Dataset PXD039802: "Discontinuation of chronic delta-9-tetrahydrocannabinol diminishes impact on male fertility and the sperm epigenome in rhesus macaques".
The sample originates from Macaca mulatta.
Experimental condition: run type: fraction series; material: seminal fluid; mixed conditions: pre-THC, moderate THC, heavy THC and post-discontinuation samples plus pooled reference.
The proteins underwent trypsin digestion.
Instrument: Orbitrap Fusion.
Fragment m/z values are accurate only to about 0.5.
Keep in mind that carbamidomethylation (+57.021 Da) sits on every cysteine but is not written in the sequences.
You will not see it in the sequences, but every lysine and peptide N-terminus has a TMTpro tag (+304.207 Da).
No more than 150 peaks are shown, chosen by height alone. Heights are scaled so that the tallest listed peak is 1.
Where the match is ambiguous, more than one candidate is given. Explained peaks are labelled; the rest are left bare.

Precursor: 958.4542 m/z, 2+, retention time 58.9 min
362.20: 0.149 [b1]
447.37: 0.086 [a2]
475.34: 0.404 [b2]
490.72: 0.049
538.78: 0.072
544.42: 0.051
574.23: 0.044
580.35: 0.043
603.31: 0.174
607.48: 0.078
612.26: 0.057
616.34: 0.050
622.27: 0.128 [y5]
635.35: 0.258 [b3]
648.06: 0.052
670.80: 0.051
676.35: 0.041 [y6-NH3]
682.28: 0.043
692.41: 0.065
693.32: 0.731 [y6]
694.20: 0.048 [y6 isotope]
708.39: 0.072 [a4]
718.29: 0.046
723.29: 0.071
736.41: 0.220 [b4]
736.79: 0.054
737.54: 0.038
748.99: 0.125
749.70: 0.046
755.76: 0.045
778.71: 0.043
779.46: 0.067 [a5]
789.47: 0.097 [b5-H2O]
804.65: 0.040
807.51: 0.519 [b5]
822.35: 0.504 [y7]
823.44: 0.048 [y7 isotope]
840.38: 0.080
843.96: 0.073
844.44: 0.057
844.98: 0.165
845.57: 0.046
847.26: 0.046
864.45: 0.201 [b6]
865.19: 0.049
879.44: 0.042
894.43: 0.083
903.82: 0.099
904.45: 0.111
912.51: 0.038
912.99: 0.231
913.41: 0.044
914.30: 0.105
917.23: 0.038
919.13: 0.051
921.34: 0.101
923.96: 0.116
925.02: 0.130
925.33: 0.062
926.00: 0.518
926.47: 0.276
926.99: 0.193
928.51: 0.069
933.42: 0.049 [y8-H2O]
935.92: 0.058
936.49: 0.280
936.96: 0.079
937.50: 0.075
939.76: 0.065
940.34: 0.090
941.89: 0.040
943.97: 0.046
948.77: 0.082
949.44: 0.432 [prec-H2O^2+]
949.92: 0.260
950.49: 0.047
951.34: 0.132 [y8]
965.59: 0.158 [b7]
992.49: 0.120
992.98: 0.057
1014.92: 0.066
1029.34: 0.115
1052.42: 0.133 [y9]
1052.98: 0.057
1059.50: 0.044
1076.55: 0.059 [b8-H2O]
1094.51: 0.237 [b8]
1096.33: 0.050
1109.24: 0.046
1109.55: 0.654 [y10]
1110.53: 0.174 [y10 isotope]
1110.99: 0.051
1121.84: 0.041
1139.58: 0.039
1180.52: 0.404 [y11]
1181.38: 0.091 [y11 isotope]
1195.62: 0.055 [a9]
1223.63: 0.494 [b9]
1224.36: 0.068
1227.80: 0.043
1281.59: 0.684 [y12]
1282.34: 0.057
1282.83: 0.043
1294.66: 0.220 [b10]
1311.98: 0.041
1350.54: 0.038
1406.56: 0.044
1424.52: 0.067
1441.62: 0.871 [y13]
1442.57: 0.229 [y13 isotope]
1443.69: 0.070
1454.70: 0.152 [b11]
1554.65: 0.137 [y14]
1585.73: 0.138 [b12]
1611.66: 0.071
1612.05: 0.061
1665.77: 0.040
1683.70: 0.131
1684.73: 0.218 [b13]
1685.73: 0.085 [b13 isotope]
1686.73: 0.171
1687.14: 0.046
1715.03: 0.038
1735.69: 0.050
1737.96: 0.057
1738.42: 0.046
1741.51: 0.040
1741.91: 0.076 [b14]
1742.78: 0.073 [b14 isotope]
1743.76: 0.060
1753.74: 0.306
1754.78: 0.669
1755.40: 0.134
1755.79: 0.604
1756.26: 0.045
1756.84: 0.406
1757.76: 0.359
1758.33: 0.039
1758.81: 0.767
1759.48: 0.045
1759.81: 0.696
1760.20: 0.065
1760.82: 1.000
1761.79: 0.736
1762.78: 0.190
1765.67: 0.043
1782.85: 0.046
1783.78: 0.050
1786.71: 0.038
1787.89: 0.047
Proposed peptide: GICTAGTEEACMVGR (confidence 0.99)
PTMs: only the fixed ones
Calculated mass: 1914.8922 Da
Error: +0.8 ppm
Bond coverage: 14 of 14
Measured neutral mass: 1914.894 Da